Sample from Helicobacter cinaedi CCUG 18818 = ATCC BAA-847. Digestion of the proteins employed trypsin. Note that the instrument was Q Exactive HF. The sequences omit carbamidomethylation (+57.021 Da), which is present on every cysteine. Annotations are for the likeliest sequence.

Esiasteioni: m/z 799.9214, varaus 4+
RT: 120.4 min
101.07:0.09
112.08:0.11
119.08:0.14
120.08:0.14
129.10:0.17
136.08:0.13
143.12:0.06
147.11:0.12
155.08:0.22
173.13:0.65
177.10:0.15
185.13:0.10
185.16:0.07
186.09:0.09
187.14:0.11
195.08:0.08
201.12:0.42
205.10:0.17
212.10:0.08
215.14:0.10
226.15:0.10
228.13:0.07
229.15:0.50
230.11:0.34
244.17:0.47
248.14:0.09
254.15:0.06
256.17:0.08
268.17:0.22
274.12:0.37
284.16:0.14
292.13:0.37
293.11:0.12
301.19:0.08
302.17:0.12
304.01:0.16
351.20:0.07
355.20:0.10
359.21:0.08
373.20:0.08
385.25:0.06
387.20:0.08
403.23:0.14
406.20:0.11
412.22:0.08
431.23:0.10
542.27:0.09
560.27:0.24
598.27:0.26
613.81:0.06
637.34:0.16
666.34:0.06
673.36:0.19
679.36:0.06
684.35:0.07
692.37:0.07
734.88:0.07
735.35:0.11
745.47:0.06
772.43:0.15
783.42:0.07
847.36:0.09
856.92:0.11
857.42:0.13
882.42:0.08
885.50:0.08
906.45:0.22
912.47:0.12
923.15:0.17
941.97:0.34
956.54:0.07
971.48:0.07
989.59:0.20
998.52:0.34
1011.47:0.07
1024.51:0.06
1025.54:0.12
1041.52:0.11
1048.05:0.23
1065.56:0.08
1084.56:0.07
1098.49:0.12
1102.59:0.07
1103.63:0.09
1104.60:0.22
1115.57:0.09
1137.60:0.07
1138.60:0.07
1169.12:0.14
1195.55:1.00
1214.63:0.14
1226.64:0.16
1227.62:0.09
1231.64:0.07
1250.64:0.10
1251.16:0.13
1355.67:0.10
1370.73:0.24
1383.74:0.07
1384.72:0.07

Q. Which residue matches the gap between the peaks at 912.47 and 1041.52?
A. That is a gap of 129.05, so it matches glutamate (E) (residue mass 129.04).

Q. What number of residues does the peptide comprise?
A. 29 amino acid residues.

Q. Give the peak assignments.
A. 147.11 -> y_1, 244.17 -> y_2, 373.20 -> y_3, 912.47 -> y_8, 1041.52 -> y_9, 1226.64 -> y_11, 1355.67 -> y_12, 734.88 -> y_13(2+), 856.92 -> y_15(2+), 906.45 -> y_16(2+), 941.97 -> y_17(2+), 998.52 -> y_18(2+), 1048.05 -> y_19(2+), 1104.60 -> y_20(2+), 1169.12 -> y_21(2+), 1250.64 -> y_22(2+), 923.15 -> y_25(3+), 201.12 -> b_2, 302.17 -> b_3, 1102.59 -> b_10, 129.10 -> y_1-H2O, 226.15 -> y_2-H2O, 355.20 -> y_3-H2O, 284.16 -> b_3-H2O, 412.22 -> b_4-H2O, 971.48 -> b_9-H2O, 1084.56 -> b_10-H2O, 173.13 -> a_2, 268.17 -> PGL internal, 406.20 -> LYE internal, 431.23 -> PGLY internal, 560.27 -> PGLYE internal, 673.36 -> PGLYEI internal, 101.07 -> imm Q, 136.08 -> imm Y, 857.42 -> y_15(2+) 13C

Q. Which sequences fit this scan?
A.
  SLTQPGLYEIVIAVDEIEGKETHSTIEPK (prob. 99%)

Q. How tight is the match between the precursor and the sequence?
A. Compared with the calculated m/z (799.9210), the error amounts to +0.4 ppm.

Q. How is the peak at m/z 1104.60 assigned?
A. The peak at m/z 1104.60 is the ion y_20(2+), which here means the last 20 residues (IVIAVDEIEGKETHSTIEPK), charge 2+.

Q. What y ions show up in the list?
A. y1, y2, y3, y8, y9, y11, y12, y13, y15, y16, y17, y18, y19, y20, y21, y22 and y25.